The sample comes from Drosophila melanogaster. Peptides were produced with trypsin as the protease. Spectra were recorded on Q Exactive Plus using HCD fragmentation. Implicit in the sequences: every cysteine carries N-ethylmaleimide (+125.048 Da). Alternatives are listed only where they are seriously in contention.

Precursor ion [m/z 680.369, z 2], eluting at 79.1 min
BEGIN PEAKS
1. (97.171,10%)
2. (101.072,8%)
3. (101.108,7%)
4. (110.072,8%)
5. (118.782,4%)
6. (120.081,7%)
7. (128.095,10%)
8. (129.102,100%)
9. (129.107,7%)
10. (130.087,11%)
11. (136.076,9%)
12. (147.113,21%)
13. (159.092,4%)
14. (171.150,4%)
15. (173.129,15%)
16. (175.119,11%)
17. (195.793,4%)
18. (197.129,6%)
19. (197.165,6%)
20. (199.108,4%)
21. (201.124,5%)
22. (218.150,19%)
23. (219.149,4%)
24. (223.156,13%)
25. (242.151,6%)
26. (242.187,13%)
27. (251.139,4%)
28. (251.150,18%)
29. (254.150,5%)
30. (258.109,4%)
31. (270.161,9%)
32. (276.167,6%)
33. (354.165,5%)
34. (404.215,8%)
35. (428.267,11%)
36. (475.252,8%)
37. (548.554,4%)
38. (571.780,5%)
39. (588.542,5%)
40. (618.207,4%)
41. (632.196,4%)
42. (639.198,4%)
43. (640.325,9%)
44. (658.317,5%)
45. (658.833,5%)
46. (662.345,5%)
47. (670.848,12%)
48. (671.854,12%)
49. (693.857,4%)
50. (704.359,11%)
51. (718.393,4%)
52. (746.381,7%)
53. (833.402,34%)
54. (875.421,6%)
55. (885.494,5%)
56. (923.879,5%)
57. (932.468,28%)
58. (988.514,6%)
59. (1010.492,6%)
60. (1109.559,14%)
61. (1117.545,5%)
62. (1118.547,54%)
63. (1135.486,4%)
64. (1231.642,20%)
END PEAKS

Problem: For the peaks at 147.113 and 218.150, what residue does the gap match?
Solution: The gap amounts to 71.037; the matching residue is alanine (A) at residue mass 71.037.

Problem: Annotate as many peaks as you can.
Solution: 101.07 is immonium Q; 101.11 is a1; 129.10 is y1-H2O; 130.09 is y1-NH3; 147.11 is y1; 159.09 is immonium W; 201.12 is y2-NH3; 218.15 is y2; 242.19 is b2; 258.11 is AGE internal; 404.22 is y4; 428.27 is b3; 475.25 is y5; 671.85 is prec-NH3++; 704.36 is y7; 833.40 is y8; 932.47 is y9; 1118.55 is y10; 1231.64 is y11

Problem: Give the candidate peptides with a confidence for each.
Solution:
1) KLWVETQAGEAK 99%

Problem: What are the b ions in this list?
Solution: b2 and b3.